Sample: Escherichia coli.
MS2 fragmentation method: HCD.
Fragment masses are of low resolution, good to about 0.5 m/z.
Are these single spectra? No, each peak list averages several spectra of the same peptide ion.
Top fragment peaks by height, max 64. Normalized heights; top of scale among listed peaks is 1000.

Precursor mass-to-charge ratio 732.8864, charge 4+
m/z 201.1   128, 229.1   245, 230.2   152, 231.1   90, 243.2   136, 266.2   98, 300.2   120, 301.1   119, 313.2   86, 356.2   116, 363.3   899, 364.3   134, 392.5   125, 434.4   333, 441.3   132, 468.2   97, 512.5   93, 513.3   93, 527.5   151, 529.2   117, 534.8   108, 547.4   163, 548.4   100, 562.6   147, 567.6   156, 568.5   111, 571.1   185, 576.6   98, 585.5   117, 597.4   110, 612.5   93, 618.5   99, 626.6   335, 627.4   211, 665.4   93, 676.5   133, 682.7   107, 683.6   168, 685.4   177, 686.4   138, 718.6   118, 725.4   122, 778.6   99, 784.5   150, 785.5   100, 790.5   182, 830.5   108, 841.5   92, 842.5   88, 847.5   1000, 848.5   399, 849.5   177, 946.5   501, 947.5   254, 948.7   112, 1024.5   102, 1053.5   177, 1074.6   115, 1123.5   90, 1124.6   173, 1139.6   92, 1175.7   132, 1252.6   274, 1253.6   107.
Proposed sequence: LDAN[Deamidated]L[Label:13C(6)]KDFEAQLASTETQVGNELAPL[Label:13C(6)]K (confidence 0.99)
Modifications: deamidation on N4, a heavy SILAC label on L5 and a heavy SILAC label on L26
Intensity explained: 56%
Cleavages seen: 16 of 26
Protein: High-affinity zinc uptake system protein ZnuA (znuA, P39172)
Protein's organism: Escherichia coli
Order not fixed by the main ion series: L1-D2, N4-E9, A13-E16, L26-K27
Fragment matches: 266.2 -> y(2), 363.3 -> y(3), 434.4 -> y(4), 547.4 -> y(5), 676.5 -> y(6), 790.5 -> y(7), 847.5 -> y(8), 946.5 -> y(9), 1074.6 -> y(10), 1175.7 -> y(11), 229.1 -> b(2), 300.2 -> b(3), 1053.5 -> b(9), 527.5 -> b(9)^2, 1124.6 -> b(10), 1252.6 -> b(11), 626.6 -> b(11)^2, 683.6 -> b(12)^2, 201.1 -> a(2), 364.3 -> y(3) isotope, 848.5 -> y(8) isotope, 947.5 -> y(9) isotope, 1253.6 -> b(11) isotope